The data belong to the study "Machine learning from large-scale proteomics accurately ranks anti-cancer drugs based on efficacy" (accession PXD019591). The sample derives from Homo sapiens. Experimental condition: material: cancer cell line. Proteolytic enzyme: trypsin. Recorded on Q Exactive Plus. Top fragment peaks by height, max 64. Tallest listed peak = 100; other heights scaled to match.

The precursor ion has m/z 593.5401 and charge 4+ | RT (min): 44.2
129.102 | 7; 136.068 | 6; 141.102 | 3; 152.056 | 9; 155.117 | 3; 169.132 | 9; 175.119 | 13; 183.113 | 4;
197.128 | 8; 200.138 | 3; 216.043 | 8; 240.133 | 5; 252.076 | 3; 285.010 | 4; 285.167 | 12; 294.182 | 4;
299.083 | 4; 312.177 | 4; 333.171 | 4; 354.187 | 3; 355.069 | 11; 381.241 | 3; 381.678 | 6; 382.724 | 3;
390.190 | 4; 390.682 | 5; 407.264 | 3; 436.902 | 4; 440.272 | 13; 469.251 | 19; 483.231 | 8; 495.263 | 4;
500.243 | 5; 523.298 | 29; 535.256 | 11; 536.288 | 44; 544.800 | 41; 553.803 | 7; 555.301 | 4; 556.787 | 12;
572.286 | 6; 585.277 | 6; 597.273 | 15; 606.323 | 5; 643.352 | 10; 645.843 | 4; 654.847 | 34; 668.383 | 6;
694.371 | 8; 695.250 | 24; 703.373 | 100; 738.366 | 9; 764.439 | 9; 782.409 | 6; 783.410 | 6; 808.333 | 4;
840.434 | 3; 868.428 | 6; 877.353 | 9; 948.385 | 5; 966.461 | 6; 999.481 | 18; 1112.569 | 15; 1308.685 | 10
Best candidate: RQS[+79.9663]ENISAPPVLSEDIDKHR [99%]
Modified residues: phosphorylation on S3 | Calculated monoisotopic mass: 2370.1329 Da | Mass error: -0.7 ppm | Bond coverage: 14 of 19 | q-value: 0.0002 | Source protein: DmX-like protein 2 (DMXL2, Q8TDJ6) | Species: Homo sapiens | Neutral mass: 2370.131 Da
Marked peaks: [(169.132, "int. PV-CO"), (175.119, "y1"), (197.128, "int. PV"), (285.167, "b2"), (294.182, "int. PPV"), (312.177, "y2"), (354.187, "b3-H3PO4"), (407.264, "int. PPVL"), (436.902, "y11 3+"), (440.272, "y3"), (469.251, "y12 3+"), (483.231, "b4-H3PO4"), (500.243, "y8 2+"), (555.301, "y4"), (556.787, "y9 2+"), (597.273, "b5-H3PO4"), (606.323, "y10 2+"), (645.843, "y11-H2O 2+"), (654.847, "y11 2+"), (668.383, "y5"), (694.371, "y12-H2O 2+"), (695.250, "b5"), (703.373, "y12 2+"), (782.409, "y14 2+"), (783.410, "y6"), (808.333, "b6"), (868.428, "b8-H3PO4"), (877.353, "b7-H2O"), (948.385, "b8-H2O"), (999.481, "y8"), (1112.569, "y9"), (1308.685, "y11")]